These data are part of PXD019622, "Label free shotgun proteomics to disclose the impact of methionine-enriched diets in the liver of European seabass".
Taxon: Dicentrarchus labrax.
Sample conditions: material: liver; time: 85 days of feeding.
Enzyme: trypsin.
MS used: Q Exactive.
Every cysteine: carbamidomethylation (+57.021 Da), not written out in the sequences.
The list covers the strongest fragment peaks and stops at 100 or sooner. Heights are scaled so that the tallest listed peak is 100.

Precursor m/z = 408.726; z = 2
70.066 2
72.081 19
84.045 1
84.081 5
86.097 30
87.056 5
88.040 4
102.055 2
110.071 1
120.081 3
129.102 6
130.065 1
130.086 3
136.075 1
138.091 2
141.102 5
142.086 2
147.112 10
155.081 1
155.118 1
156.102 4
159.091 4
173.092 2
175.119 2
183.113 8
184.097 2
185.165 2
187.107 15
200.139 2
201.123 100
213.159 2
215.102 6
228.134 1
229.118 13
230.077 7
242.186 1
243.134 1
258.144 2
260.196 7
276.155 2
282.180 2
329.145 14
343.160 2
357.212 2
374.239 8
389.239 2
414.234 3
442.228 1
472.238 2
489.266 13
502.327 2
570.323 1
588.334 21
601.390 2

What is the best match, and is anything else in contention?
DLVDNLK (confidence 0.99)

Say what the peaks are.
147.11 [y1], 260.20 [y2], 374.24 [y3], 489.27 [y4], 588.33 [y5], 229.12 [b2], 129.10 [y1-H2O], 130.09 [y1-NH3], 242.19 [y2-H2O], 357.21 [y3-NH3], 472.24 [y4-NH3], 570.32 [y5-H2O], 88.04 [a1], 201.12 [a2], 185.17 [LV-CO internal], 187.11 [VD-CO internal], 200.14 [NL-CO internal], 213.16 [LV internal], 215.10 [VD internal], 228.13 [NL internal], 230.08 [DN internal], 329.15 [VDN internal], 343.16 [DNL internal], 442.23 [LVDN internal], 72.08 [imm. V], 84.08 [imm. K-NH3], 86.10 [imm. L/I], 87.06 [imm. N]

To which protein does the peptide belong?
Annexin (anxa5b, A0A8C4I3K7), residues 64 to 70.

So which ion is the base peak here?
m/z 201.123 represents a2, namely the first 2 residues (DL), charge 1+, minus CO.

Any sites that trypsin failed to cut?
Missed sites: 0.